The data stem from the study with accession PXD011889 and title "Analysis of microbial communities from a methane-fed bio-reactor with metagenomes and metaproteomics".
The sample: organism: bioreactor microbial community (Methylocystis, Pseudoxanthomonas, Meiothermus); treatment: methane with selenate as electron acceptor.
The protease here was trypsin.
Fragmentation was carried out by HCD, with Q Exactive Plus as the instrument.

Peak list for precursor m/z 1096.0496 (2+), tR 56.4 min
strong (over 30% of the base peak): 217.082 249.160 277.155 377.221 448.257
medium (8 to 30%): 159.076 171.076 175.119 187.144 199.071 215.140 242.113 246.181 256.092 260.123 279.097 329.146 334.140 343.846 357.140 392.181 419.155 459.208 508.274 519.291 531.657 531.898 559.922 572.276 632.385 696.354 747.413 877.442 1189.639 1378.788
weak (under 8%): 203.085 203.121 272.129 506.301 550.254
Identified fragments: y2 +VK 246.181; y3 +M 377.221; y4 +A 448.257; y5 +A 519.291; y6 +L 632.385; y7 +D 747.413; y11 1189.639; b2 +LY 277.155; b3 +D 392.181; b5 +TG 550.254; a2 249.160; int(TG) 159.076; int(TL-CO) 187.144; int(DT-H2O) 199.071; int(AM) 203.085; int(TL) 215.140; int(DT) 217.082; int(TGT-H2O) 242.113; int(TGT) 260.123; int(YD) 279.097; int(TLED) 459.208
Likeliest peptide: LYDTGTSTYVTLEDLAAMVK
Confidence in the match: 99%
Modified residues: none | Formula: C97H155N21O34S | Mass error: +3.7 ppm | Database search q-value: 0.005 | Protein match: Polyhydroxyalkanoate synthesis repressor PhaR (LMG27198_11210, A0A9W6GSC4) | Residues: 18-37 | Measured neutral mass: 2190.085 Da | Order taken from the database: L1-Y2, T4-G5, T6-Y9, V10-E13, V19-K20